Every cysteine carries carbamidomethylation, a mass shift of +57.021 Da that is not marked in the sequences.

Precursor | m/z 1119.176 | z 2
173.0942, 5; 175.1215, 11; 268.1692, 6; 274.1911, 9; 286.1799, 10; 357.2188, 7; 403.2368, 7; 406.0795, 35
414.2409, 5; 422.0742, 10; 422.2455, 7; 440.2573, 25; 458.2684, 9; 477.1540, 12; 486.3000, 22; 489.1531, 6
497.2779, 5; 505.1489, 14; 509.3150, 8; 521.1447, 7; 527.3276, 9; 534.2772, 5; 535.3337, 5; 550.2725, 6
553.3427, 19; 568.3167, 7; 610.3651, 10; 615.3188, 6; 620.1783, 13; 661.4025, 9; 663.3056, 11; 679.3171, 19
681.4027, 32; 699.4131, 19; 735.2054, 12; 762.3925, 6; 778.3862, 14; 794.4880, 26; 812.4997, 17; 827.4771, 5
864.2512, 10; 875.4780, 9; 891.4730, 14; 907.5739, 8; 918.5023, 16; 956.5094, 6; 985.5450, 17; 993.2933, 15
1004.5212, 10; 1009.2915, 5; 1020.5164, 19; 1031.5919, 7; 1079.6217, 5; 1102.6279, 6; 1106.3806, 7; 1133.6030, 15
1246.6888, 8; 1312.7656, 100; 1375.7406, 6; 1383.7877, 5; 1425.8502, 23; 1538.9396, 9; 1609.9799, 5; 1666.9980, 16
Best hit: TAIATIGALIPLAIGAEGSGLISK - confident
Modified residues: none | Share of listed intensity explained: 47% | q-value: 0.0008 | Observed mass: 2236.337 Da | Residues whose order the peaks leave open: T1-A2, P11-L12, G15-E17, G18-K24
Interpreted peaks: {"b2": 173.09, "b3-H2O": 268.17, "b3": 286.18, "b4": 357.22, "b5-H2O": 440.26, "b5": 458.27, "b6-H2O": 553.34, "b7-H2O": 610.37, "y7": 661.40, "b8-H2O": 681.40, "b8": 699.41, "b9-H2O": 794.49, "b9": 812.50, "b10-H2O": 907.57, "y10": 918.50, "y11": 1031.59, "y12": 1102.63, "y14": 1312.77, "y15": 1425.85, "y16": 1538.94, "y17": 1609.98, "y18": 1667.00}

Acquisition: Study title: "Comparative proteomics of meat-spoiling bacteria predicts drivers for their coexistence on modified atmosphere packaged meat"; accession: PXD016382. The sample: material: bacterial cells; medium: meat simulation medium; time: exponential growth phase. The proteins underwent trypsin digestion. These are HCD spectra acquired on Q Exactive HF-X.